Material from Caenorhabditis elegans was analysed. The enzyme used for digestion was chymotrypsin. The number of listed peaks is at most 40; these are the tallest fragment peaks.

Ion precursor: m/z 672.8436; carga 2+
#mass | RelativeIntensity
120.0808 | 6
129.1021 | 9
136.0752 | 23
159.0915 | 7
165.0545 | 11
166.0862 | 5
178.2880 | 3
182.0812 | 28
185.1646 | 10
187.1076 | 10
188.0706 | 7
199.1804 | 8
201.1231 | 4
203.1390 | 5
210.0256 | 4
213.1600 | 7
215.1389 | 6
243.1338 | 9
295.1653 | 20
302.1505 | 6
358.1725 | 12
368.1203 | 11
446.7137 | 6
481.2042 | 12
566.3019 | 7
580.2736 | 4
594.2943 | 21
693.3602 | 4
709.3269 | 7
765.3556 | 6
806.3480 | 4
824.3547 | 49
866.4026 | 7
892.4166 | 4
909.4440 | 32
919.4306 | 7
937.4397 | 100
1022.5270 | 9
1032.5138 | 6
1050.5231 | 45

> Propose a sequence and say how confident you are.
* ATNAVHDDLLLY (99%)

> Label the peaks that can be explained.
y1 at 182.0812, y2 at 295.1653, b4 at 358.1725, b6 at 594.2943, b7 at 709.3269, b8 at 824.3547, b9 at 937.4397, b10 at 1050.5231, b8-H2O at 806.3480, b9-H2O at 919.4306, b10-H2O at 1032.5138, a6 at 566.3019, a9 at 909.4440, a10 at 1022.5270, internal-HDD at 368.1203, internal-HDDL at 481.2042, imm(Y) at 136.0752